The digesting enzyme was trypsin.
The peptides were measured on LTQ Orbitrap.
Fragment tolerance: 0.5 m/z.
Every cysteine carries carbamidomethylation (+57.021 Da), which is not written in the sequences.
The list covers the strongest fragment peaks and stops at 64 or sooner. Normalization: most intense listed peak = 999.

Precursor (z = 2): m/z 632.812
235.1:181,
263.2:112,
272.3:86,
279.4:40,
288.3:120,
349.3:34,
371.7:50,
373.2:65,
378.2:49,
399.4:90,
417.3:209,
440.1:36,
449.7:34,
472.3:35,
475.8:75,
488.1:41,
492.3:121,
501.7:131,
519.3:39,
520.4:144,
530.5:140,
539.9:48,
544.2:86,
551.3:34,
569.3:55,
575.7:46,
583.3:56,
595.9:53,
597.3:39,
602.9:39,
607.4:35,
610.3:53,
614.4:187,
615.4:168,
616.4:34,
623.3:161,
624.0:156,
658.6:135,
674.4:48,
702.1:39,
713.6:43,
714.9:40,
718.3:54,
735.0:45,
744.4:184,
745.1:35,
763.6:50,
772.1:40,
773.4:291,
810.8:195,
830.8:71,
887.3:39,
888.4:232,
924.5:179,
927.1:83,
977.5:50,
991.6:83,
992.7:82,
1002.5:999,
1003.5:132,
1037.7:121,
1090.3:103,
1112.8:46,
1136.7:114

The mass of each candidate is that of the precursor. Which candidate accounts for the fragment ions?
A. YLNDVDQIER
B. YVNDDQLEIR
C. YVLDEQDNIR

It is B, YVNDDQLEIR.

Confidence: 99%
Marked peaks: 235.1 a(2), 263.2 b(2), 288.3 y(2), 349.3 a(3), 417.3 y(3), 492.3 b(4), 501.7 y(8)++, 530.5 y(4), 551.3 y(9)++, 624.0 prec-H2O++, 718.3 b(6)-NH3, 773.4 y(6), 888.4 y(7), 977.5 b(8), 1002.5 y(8), 1003.5 y(8) M+1